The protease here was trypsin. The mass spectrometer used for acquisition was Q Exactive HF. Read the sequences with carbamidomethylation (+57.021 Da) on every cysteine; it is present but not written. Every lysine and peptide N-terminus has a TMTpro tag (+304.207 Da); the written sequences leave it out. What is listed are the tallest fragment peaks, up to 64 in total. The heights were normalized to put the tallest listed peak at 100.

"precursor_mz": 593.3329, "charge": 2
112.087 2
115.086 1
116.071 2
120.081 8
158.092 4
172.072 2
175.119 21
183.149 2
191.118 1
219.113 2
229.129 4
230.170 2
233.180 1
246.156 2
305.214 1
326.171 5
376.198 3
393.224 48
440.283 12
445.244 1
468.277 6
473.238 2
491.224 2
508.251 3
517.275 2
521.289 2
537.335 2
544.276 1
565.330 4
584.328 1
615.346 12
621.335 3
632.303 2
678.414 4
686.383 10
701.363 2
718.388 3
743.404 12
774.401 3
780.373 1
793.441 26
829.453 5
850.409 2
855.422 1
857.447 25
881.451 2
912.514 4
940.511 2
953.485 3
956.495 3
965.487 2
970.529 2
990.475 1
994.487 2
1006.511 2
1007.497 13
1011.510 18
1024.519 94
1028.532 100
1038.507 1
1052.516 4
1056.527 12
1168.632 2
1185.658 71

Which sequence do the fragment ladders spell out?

The 2+ precursor ion, m/z 593.3329, has neutral mass 1184.651 Da.

y-ion series, C-terminus onward, starting at 19.018 (water plus a proton):
y1 175.119: +156.101 = R
y2 246.156: +71.037 = A
y3 393.224: +147.068 = F
y4 508.251: +115.027 = D
y5 621.335: +113.084 = L/I
y6 718.388: +97.053 = P
From the final y ion to the full peptide (MH+): 467.27 = Y with the terminal +304.21

Stepping through the b ions from the N-terminus, beginning from a proton (1.007):
b1 468.277: +467.270 = Y with the terminal +304.21
b2 565.330: +97.053 = P
b3 678.414: +113.084 = L/I
b4 793.441: +115.027 = D
b5 940.511: +147.070 = F
(MH+ - H2O) less the final b ion: 227.14 = a gap that fits A + R, or L/I + N, or Q + V (order open)

It matches YPLDFAR, which is 1184.651 Da by calculation. These steps cannot tell L from I.

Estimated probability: 99%
Peak assignments:
  175.119 y1
  246.156 y2
  393.224 y3
  508.251 y4
  621.335 y5
  718.388 y6
  468.277 b1
  565.330 b2
  678.414 b3
  793.441 b4
  940.511 b5
  158.092 y1-NH3
  229.129 y2-NH3
  376.198 y3-NH3
  491.224 y4-NH3
  701.363 y6-NH3
  440.283 a1
  537.335 a2
  912.514 a5
  584.328 precursor-H2O 2+
  1185.658 precursor
  326.171 internal PLD
  473.238 internal PLDF
  544.276 internal PLDFA
  112.087 R-NH3 immonium
  120.081 F immonium
  305.214 whole tag